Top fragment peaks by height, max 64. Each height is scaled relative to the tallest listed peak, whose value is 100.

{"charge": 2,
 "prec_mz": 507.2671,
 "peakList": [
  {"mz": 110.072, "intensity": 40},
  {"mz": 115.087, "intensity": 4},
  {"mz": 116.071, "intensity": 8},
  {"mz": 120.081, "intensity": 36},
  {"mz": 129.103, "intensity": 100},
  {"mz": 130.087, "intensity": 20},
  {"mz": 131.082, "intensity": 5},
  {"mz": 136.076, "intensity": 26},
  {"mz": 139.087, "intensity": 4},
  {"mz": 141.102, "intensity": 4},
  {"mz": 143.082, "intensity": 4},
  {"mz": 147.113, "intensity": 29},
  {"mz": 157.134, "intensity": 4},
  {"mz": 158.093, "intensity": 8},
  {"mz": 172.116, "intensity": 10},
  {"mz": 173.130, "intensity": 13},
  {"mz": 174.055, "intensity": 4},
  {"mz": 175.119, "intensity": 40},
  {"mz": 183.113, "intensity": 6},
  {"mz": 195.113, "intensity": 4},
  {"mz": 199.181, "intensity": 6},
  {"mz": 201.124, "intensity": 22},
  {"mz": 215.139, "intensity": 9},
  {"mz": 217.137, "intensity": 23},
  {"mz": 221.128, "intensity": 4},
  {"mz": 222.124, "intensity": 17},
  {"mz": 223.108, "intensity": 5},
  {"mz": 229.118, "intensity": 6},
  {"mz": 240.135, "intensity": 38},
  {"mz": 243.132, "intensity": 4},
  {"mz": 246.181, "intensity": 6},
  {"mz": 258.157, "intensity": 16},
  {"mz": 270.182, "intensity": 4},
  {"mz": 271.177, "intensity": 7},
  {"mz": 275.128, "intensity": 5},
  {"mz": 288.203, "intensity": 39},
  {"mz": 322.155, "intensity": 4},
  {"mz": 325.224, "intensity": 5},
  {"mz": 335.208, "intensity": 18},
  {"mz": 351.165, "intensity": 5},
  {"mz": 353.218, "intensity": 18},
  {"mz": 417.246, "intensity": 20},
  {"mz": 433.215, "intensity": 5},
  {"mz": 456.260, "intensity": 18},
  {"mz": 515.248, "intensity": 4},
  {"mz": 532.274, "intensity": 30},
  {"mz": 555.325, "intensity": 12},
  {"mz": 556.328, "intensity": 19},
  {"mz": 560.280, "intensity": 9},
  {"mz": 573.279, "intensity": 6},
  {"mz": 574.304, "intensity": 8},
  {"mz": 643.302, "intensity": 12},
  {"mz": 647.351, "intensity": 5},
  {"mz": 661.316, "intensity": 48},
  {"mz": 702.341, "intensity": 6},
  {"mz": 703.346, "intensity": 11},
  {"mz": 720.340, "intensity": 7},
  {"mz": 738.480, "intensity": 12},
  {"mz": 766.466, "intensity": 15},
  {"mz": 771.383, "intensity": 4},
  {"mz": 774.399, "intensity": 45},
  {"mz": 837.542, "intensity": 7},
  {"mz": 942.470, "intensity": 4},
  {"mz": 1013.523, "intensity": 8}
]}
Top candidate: [-17.0265]-QKLEDEIR (99%)
Mods: cyclisation to pyroglutamate on the N-terminus
Calculated mass: 1012.5189 Da
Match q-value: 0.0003
Observed mass: 1012.520 Da
Residues the ladder does not order: Q1-K2
Fragment annotation:
  158.093 y1-NH3
  175.119 y1
  222.124 b2-H2O
  223.108 b2-NH3
  240.135 b2
  271.177 y2-NH3
  288.203 y2
  322.155 y5-H2O(2+)
  325.224 a3
  335.208 b3-H2O
  353.218 b3
  417.246 y3
  515.248 y4-NH3
  532.274 y4
  643.302 y5-H2O
  661.316 y5
  774.399 y6
  1013.523 parent

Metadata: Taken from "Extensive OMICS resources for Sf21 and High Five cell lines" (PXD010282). The study's record names Spodoptera frugiperda and Trichoplusia ni. Peptides were generated by digestion with trypsin. Fragments with a clear isotope pattern were recalculated as singly charged ions.